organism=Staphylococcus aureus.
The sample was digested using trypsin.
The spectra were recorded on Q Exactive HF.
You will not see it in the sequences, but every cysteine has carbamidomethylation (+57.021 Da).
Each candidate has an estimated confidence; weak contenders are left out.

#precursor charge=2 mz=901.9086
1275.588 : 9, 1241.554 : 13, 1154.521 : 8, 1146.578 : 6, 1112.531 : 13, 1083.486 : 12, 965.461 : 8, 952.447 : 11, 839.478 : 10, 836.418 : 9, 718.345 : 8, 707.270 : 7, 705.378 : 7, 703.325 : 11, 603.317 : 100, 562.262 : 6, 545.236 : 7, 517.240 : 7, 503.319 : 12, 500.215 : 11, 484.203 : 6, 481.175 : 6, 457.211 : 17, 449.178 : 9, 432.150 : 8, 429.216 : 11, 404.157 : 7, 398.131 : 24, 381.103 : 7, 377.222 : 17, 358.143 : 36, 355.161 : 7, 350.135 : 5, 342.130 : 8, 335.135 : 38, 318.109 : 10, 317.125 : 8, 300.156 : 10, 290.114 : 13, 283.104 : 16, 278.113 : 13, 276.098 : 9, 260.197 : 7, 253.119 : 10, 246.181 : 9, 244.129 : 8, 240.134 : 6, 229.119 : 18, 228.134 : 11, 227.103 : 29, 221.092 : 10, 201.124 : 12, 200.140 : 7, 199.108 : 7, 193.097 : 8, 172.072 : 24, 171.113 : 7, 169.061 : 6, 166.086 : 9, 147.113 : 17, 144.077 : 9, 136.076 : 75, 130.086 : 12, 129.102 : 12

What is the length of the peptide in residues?
Length: 16 residues.

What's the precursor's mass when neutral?
That works out to 1801.803 Da: (m/z − 1.00728) × 2.

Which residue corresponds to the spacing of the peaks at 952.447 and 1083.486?
The gap equals 131.039 and corresponds to methionine (M), which has a residue mass of 131.040.

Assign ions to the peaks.
147.113 = y1+, 246.181 = y2+, 377.222 = y3+, 603.317 = y5+, 718.345 = y6+, 952.447 = y8+, 1083.486 = y9+, 1154.521 = y10+, 1241.554 = y11+, 172.072 = b2+, 335.135 = b3+, 449.178 = b4+, 562.262 = b5+, 129.102 = y1-H2O+, 130.086 = y1-NH3+, 317.125 = b3-H2O+, 318.109 = b3-NH3+, 432.150 = b4-NH3+, 545.236 = b5-NH3+, 144.077 = a2+, 193.097 = internal GY-CO, 199.108 = internal PE-CO, 200.140 = internal NL-CO, 201.124 = internal LS, 221.092 = internal GY, 227.103 = internal PE, 228.134 = internal NL, 278.113 = internal YN, 342.130 = internal DPE, 350.135 = internal SFD, 358.143 = internal PEM, 457.211 = internal PEMV, 481.175 = internal MSFD, 136.076 = immonium Y

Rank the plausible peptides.
NGYNLSAMSFDPEMVK
Est. probability: 0.99
Another precursor seems to contribute: EGNDLYFEMSDSGVIK [z=2] - 260.197 = y2+, 503.319 = y5+, 705.378 = y7+, 836.418 = y8+, 965.461 = y9+, 1112.531 = y10+, 1275.588 = y11+